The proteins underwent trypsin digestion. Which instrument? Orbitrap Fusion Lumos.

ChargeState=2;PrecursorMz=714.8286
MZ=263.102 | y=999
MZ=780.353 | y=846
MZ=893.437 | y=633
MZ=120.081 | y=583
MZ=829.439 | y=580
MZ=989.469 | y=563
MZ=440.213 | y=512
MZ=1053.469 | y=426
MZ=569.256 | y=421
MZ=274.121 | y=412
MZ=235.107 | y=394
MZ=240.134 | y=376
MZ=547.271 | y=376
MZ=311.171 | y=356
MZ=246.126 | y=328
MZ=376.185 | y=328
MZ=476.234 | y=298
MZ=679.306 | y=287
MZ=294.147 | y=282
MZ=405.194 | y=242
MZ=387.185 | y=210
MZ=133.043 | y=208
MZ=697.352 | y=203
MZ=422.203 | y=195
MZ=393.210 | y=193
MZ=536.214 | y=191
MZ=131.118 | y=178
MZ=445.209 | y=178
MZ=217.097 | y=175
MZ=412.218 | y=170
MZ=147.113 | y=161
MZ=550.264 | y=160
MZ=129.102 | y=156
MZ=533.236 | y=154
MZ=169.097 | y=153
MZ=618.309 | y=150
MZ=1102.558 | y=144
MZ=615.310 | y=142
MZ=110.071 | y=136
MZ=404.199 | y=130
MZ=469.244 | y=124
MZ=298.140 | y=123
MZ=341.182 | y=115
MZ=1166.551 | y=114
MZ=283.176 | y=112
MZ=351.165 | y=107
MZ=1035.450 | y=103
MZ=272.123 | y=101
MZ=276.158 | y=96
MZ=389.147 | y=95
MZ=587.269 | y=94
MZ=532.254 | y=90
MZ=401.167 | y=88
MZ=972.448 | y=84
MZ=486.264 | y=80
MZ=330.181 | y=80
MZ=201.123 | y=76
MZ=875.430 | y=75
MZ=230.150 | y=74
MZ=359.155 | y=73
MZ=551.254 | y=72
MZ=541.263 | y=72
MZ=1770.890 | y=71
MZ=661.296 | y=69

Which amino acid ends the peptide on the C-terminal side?
Lysine [K].

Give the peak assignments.
* 147.113 = y(1)
* 294.147 = y(2)
* 422.203 = y(3)
* 550.264 = y(4)
* 679.306 = y(5)
* 780.353 = y(6)
* 893.437 = y(7)
* 1053.469 = y(8)
* 1166.551 = y(9)
* 263.102 = b(2)
* 376.185 = b(3)
* 536.214 = b(4)
* 129.102 = y(1)-H2O
* 230.150 = y(2)-CH4SO
* 486.264 = y(4)-CH4SO
* 532.254 = y(4)-H2O
* 533.236 = y(4)-NH3
* 615.310 = y(5)-CH4SO
* 661.296 = y(5)-H2O
* 829.439 = y(7)-CH4SO
* 875.430 = y(7)-H2O
* 989.469 = y(8)-CH4SO
* 1035.450 = y(8)-H2O
* 1102.558 = y(9)-CH4SO
* 235.107 = a(2)
* 246.126 = int(LC[+57.0215]-CO)
* 274.121 = int(LC[+57.0215])
* 359.155 = int(TEQ)
* 389.147 = int(DLC[+57.0215])
* 120.081 = F immonium
* 133.043 = C(cam) immonium

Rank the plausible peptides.
FDLC[+57.0215]LTEQQM[+15.9949]K
Reliability: 99%
Close rivals: -

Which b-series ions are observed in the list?
b2, b3 and b4.

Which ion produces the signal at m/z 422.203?
The m/z 422.203 peak is y(3), meaning the last 3 residues (QMK), charge 1+.